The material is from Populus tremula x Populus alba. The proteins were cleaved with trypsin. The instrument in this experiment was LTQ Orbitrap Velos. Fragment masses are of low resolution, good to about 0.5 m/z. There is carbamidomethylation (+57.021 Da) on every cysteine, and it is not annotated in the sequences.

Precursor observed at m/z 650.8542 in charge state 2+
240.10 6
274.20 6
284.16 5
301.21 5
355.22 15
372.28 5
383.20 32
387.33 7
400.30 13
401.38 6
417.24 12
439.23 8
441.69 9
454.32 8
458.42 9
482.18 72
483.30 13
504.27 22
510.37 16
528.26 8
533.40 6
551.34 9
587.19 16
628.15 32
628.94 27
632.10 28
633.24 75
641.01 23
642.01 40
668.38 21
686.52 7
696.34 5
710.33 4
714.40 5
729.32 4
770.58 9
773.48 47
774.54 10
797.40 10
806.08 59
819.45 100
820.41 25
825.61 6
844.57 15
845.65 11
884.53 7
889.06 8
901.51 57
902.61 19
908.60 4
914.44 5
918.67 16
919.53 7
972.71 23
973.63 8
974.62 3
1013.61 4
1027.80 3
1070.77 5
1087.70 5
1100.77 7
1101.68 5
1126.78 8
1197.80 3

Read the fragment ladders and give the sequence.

The precursor ion at m/z 650.8542 carries charge 2+, so its neutral mass is 1299.694 Da.

Reading the y ions from the C-terminus, with water plus a proton (19.018) as the start:
y2 274.20: +255.18 = perhaps R + V (order unknown)
y3 387.33: +113.13 = L/I
y4 458.42: +71.09 = A
y6 773.48: +315.06 = perhaps E + W (order unknown)
y7 844.57: +71.09 = A
y8 901.51: +56.94 = G
y9 972.71: +71.20 = A
y ion 1100.77: +128.06 = perhaps K/Q, or A + G (order unknown)
MH+ - last y ion: 199.93 = perhaps A + E, or L/I + S, or T + V (order unknown)

Series: b; read from: N-terminus; start: a proton (1.007):
b ion 400.30: +399.29 = a gap of unknown composition
b ion 528.26: +127.96 = perhaps K/Q, or A + G (order unknown)
b ion 714.40: +186.14 = W
b ion 914.44: +200.04 = perhaps A + E, or L/I + S, or T + V (order unknown)
b ion 1126.78: +212.34 = perhaps D + P, or L/I + V (order unknown)
Last b -> MH+ - H2O (whole peptide): 155.91 = R

Across the two ladders, b 714.40 to the complement of y 458.42: 128.89 = E
Across the two ladders, b 1126.78 to the complement of y 274.20: 99.27 = V

From these steps alone: [gap 199.93][gap 128.06]AGAWEALVR. I and L are not distinguished.

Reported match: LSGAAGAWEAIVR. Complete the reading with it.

- LS: calculated 200.116, observed 199.93
- GA: calculated 128.059, observed 128.06
The whole peptide comes to 1299.694 Da, against 1299.694 measured.

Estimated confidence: near certain
Ions assigned:
240.10	b3-H2O
274.20	y2
301.21	a4
372.28	a5
387.33	y3
400.30	b5
439.23	b6-H2O
458.42	y4
510.37	b7-H2O
528.26	b7
642.01	precursor-H2O 2+
696.34	b8-H2O
714.40	b8
773.48	y6
774.54	y6 isotope
844.57	y7
884.53	y8-NH3
901.51	y8
902.61	y8 isotope
914.44	b10
972.71	y9
973.63	y9 isotope
1100.77	y11
1101.68	y11 isotope
1126.78	b12